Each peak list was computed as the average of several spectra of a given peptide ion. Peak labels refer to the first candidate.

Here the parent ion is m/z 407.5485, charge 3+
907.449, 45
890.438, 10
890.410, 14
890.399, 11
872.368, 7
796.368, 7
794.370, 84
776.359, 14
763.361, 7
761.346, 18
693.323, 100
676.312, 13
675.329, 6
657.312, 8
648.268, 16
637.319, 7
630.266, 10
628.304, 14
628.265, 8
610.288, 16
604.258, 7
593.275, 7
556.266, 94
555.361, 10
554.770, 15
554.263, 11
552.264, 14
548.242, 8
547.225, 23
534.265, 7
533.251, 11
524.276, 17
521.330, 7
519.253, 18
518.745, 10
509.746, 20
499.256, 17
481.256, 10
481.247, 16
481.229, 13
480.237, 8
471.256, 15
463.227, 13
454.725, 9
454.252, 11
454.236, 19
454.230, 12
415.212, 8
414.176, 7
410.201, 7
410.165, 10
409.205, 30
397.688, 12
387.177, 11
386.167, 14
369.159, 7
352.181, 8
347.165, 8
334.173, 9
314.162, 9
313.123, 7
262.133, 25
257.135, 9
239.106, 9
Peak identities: y5 at 693.323 | y4 at 556.266 | y6 at 794.370 | y7 at 907.449 | y3 at 409.205 | y2 at 262.133 | int(HFFD) at 547.225 | y8-18(2+) at 509.746 | y7(2+) at 454.236 | int(LTHF) at 499.256 | b8-18(2+) at 471.256 | y6-18 at 776.359 | y5-17 at 676.312 | int(ELTH) at 481.229 | y6(2+) at 397.688 | y9(2+) at 554.263 | y7-17 at 890.438 | y8(2+) at 518.745 | int(FFD) at 410.165 | b3 at 314.162 | int(TH) at 239.106 | b8(2+) at 480.237 | y5(2+) at 347.165 | int(AELT) at 415.212 | y3 13C at 410.201 | y5-18 at 675.329
Leading candidate: LAELTHFFDK
Conf.: 99%
Bond coverage: 8 of 9
Protein: NAD(P)H-quinone oxidoreductase subunit 5, chloroplastic (ndhF, P46620)
Order taken from the database: D9-K10

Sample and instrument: Species: Zea mays. Fragmentation used: CID.